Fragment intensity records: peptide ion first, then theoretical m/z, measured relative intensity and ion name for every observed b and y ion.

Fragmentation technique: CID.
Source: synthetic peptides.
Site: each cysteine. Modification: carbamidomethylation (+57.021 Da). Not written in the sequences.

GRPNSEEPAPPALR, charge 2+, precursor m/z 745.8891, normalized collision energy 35
Mz 359.240 Int 10 y3
Mz 361.221 Int 20 y7^2
Mz 385.675 Int 20 b7^2
Mz 425.226 Int 30 b4
Mz 434.201 Int 10 b8^2
Mz 456.293 Int 20 y4
Mz 469.720 Int 20 b9^2
Mz 512.258 Int 30 b5
Mz 518.246 Int 60 b10^2
Mz 533.780 Int 20 y10^2
Mz 553.346 Int 180 y5
Mz 566.773 Int 40 b11^2
Mz 590.801 Int 30 y11^2
Mz 602.291 Int 40 b12^2
Mz 624.383 Int 230 y6
Mz 639.328 Int 40 y12^2
Mz 641.300 Int 340 b6
Mz 658.833 Int 30 b13^2
Mz 717.378 Int 80 y13^2
Mz 721.436 Int 1000 y7
Mz 770.343 Int 670 b7
Mz 850.478 Int 250 y8
Mz 867.396 Int 20 b8
Mz 938.433 Int 580 b9
Mz 979.521 Int 50 y9
Mz 1035.485 Int 50 b10
Mz 1066.553 Int 60 y10
Mz 1180.596 Int 20 y11
Mz 1203.575 Int 90 b12
Mz 1277.648 Int 70 y12
Mz 1316.659 Int 230 b13

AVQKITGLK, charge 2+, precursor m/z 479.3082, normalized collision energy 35
Mz 147.113 Int 114 y1
Mz 171.113 Int 273 b2
Mz 260.197 Int 45 y2
Mz 299.171 Int 227 b3
Mz 317.218 Int 227 y3
Mz 394.255 Int 614 y7^2
Mz 418.266 Int 432 y4
Mz 427.266 Int 68 b4
Mz 443.790 Int 500 y8^2
Mz 531.350 Int 705 y5
Mz 540.350 Int 182 b5
Mz 641.398 Int 250 b6
Mz 659.445 Int 886 y6
Mz 698.420 Int 68 b7
Mz 787.504 Int 1000 y7
Mz 811.504 Int 318 b8

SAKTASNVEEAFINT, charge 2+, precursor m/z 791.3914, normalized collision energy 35
Mz 234.108 Int 71 y2
Mz 287.171 Int 35 b3
Mz 347.193 Int 141 y3
Mz 388.219 Int 24 b4
Mz 459.256 Int 94 b5
Mz 494.261 Int 200 y4
Mz 544.765 Int 82 b11^2
Mz 546.288 Int 59 b6
Mz 565.298 Int 94 y5
Mz 618.299 Int 365 b12^2
Mz 660.331 Int 153 b7
Mz 674.841 Int 506 b13^2
Mz 694.341 Int 129 y6
Mz 712.357 Int 47 y13^2
Mz 731.862 Int 812 b14^2
Mz 759.400 Int 318 b8
Mz 823.383 Int 177 y7
Mz 888.442 Int 224 b9
Mz 922.452 Int 82 y8
Mz 1017.485 Int 329 b10
Mz 1036.495 Int 35 y9
Mz 1088.522 Int 729 b11
Mz 1123.527 Int 59 y10
Mz 1194.564 Int 24 y11
Mz 1235.590 Int 729 b12
Mz 1295.611 Int 59 y12
Mz 1348.674 Int 1000 b13

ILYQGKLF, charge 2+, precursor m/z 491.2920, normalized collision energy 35
Mz 166.086 Int 110 y1
Mz 227.175 Int 330 b2
Mz 279.170 Int 60 y2
Mz 378.208 Int 360 y6^2
Mz 390.239 Int 80 b3
Mz 407.265 Int 30 y3
Mz 408.753 Int 30 b7^2
Mz 434.750 Int 40 y7^2
Mz 464.287 Int 240 y4
Mz 518.297 Int 60 b4
Mz 575.319 Int 70 b5
Mz 592.345 Int 160 y5
Mz 703.414 Int 100 b6
Mz 755.409 Int 1000 y6
Mz 816.498 Int 260 b7
Mz 868.493 Int 60 y7

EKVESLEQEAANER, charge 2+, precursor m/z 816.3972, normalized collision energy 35
Mz 258.145 Int 60 b2
Mz 304.162 Int 80 y2
Mz 357.213 Int 180 b3
Mz 408.211 Int 20 b7^2
Mz 418.204 Int 180 y3
Mz 472.240 Int 40 b8^2
Mz 473.715 Int 20 y8^2
Mz 486.256 Int 110 b4
Mz 489.242 Int 370 y4
Mz 530.257 Int 10 y9^2
Mz 536.761 Int 50 b9^2
Mz 560.279 Int 670 y5
Mz 573.288 Int 50 b5
Mz 607.799 Int 20 b11^2
Mz 638.294 Int 20 y11^2
Mz 686.372 Int 130 b6
Mz 687.828 Int 80 y12^2
Mz 689.321 Int 460 y6
Mz 729.341 Int 40 b13^2
Mz 751.876 Int 360 y13^2
Mz 943.473 Int 120 b8
Mz 946.422 Int 1000 y8
Mz 1059.506 Int 430 y9
Mz 1072.516 Int 180 b9
Mz 1143.553 Int 160 b10
Mz 1146.539 Int 980 y10
Mz 1214.590 Int 120 b11
Mz 1275.581 Int 750 y11
Mz 1328.633 Int 50 b12
Mz 1374.650 Int 520 y12
Mz 1457.675 Int 120 b13

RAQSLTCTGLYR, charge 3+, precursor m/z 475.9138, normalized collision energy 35
Mz 305.171 Int 250 y5^2
Mz 329.188 Int 625 b6^2
Mz 338.182 Int 250 y2
Mz 385.187 Int 250 y6^2
Mz 409.203 Int 250 b7^2
Mz 435.711 Int 375 y7^2
Mz 443.236 Int 750 b4
Mz 451.266 Int 625 y3
Mz 459.727 Int 1000 b8^2
Mz 488.237 Int 125 b9^2
Mz 508.288 Int 750 y4
Mz 535.769 Int 125 y9^2
Mz 544.779 Int 375 b10^2
Mz 556.320 Int 375 b5
Mz 609.336 Int 500 y5
Mz 626.311 Int 250 b11^2
Mz 657.368 Int 250 b6
Mz 769.366 Int 250 y6
Mz 870.414 Int 250 y7

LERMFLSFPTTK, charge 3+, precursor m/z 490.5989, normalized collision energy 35
Mz 147.113 Int 10 y1
Mz 223.634 Int 90 y4^2
Mz 243.134 Int 30 b2
Mz 248.160 Int 10 y2
Mz 297.168 Int 90 y5^2
Mz 339.176 Int 100 b5^2
Mz 340.684 Int 130 y6^2
Mz 349.208 Int 30 y3
Mz 395.718 Int 540 b6^2
Mz 397.226 Int 120 y7^2
Mz 399.235 Int 30 b3
Mz 439.234 Int 200 b7^2
Mz 446.261 Int 930 y4
Mz 512.768 Int 170 b8^2
Mz 530.276 Int 50 b4
Mz 536.281 Int 10 y9^2
Mz 561.294 Int 30 b9^2
Mz 593.329 Int 370 y5
Mz 611.818 Int 20 b10^2
Mz 614.331 Int 170 y10^2
Mz 662.342 Int 80 b11^2
Mz 677.344 Int 310 b5
Mz 678.853 Int 190 y11^2
Mz 680.361 Int 1000 y6
Mz 790.428 Int 160 b6
Mz 793.445 Int 100 y7
Mz 877.460 Int 80 b7
Mz 1024.528 Int 40 b8

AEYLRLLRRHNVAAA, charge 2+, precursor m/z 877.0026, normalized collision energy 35
Mz 364.150 Int 22 b3
Mz 477.234 Int 22 b4
Mz 508.306 Int 22 b8^2
Mz 560.839 Int 44 y10^2
Mz 582.299 Int 178 y6
Mz 586.357 Int 44 b9^2
Mz 633.336 Int 89 b5
Mz 638.889 Int 44 y11^2
Mz 654.886 Int 67 b10^2
Mz 695.431 Int 89 y12^2
Mz 711.907 Int 156 b11^2
Mz 738.401 Int 222 y7
Mz 746.420 Int 67 b6
Mz 761.442 Int 89 b12^2
Mz 776.963 Int 1000 y13^2
Mz 796.960 Int 111 b13^2
Mz 832.479 Int 667 b14^2
Mz 841.484 Int 556 y14^2
Mz 859.504 Int 867 b7
Mz 894.502 Int 22 y8
Mz 1007.586 Int 44 y9
Mz 1015.605 Int 111 b8
Mz 1120.670 Int 67 y10
Mz 1171.706 Int 67 b9

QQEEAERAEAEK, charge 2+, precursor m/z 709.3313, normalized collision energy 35
Mz 347.193 Int 444 y3
Mz 476.235 Int 111 y4
Mz 516.751 Int 222 y9^2
Mz 547.272 Int 222 y5
Mz 581.273 Int 222 y10^2
Mz 636.279 Int 1000 b11^2
Mz 645.302 Int 333 y11^2
Mz 703.373 Int 444 y6
Mz 832.416 Int 111 y7
Mz 903.453 Int 222 y8
Mz 1032.496 Int 222 y9
Mz 1071.470 Int 444 b9
Mz 1142.507 Int 222 b10
Mz 1161.538 Int 222 y10
Mz 1271.550 Int 333 b11

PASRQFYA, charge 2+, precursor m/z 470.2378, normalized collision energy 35
Mz 169.097 Int 40 b2
Mz 253.118 Int 110 y2
Mz 270.648 Int 20 b5^2
Mz 344.182 Int 150 b6^2
Mz 412.230 Int 1000 b4
Mz 421.711 Int 10 y7^2
Mz 425.714 Int 440 b7^2
Mz 540.289 Int 50 b5
Mz 687.357 Int 260 b6
Mz 771.378 Int 180 y6
Mz 842.416 Int 70 y7
Mz 850.421 Int 30 b7